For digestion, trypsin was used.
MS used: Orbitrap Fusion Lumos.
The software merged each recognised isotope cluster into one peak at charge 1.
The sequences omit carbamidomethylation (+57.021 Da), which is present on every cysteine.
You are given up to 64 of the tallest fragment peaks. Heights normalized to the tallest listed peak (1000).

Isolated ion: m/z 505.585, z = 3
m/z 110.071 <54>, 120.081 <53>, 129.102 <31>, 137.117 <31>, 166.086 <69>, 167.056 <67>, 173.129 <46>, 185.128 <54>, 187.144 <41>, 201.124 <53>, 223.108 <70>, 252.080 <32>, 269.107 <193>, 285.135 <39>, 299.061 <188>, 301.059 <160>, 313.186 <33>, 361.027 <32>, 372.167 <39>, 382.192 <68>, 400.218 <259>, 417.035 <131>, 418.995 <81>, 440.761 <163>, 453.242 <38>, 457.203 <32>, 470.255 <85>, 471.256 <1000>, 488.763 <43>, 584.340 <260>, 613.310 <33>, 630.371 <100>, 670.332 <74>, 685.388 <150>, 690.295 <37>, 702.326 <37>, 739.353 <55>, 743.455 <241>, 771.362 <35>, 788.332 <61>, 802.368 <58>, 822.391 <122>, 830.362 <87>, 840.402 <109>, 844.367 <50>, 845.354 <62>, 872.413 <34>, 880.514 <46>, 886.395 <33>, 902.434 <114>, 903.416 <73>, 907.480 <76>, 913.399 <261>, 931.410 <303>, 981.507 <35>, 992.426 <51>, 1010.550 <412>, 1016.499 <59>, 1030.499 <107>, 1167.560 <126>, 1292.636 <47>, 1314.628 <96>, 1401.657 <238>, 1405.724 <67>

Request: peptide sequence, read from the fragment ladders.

A neutral mass of 1513.733 Da follows from the precursor at m/z 505.585 with charge 3+.

With water plus a proton (19.018) as the starting point, the y ladder from the C-terminus reads:
y1 185.128: +166.110 = R(+10.01)
y2 313.186: +128.058 = Q
y3 400.218: +87.032 = S
y4 471.256: +71.038 = A
y5 584.340: +113.084 = L/I
y6 685.388: +101.048 = T
y8 902.434: +217.046 = possibly C(+57.02) + G
y9 1030.499: +128.065 = Q
y10 1167.560: +137.061 = H
y11 1314.628: +147.068 = F
y12 1401.657: +87.029 = S
Delta (MH+ - last y): 113.08 = L/I

Here is the b series, read from the N-terminus and starting from a proton (1.007):
b2 201.124: +200.117 = possibly L/I + S, or T + V
b(n) 613.310: +412.186 = unidentified residues
b(n) 670.332: +57.022 = G
b(n) 830.362: +160.030 = C(+57.02)
b(n) 931.410: +101.048 = T

LSFHQGCTIASQR[+10.0083] is the matched peptide, and its calculated mass is 1513.734 Da. The steps do not tell L from I, so the letters chosen there are not shown by the ladders.

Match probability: 99%
Assignments: immonium H = 110.071, immonium F = 120.081, a2 = 173.129, y1 = 185.128, b2 = 201.124, int FH = 285.135, y2 = 313.186, int SFH = 372.167, y3 = 400.218, y4-H2O = 453.242, b8-H2O^2 = 457.203, y4 = 471.256, y5 = 584.340, b5 = 613.310, b6 = 670.332, y6 = 685.388, a7 = 802.368, b7 = 830.362, y8 = 902.434, a8 = 903.416, b8-H2O = 913.399, b8 = 931.410, y9 = 1030.499, y10 = 1167.560, y11 = 1314.628, y12 = 1401.657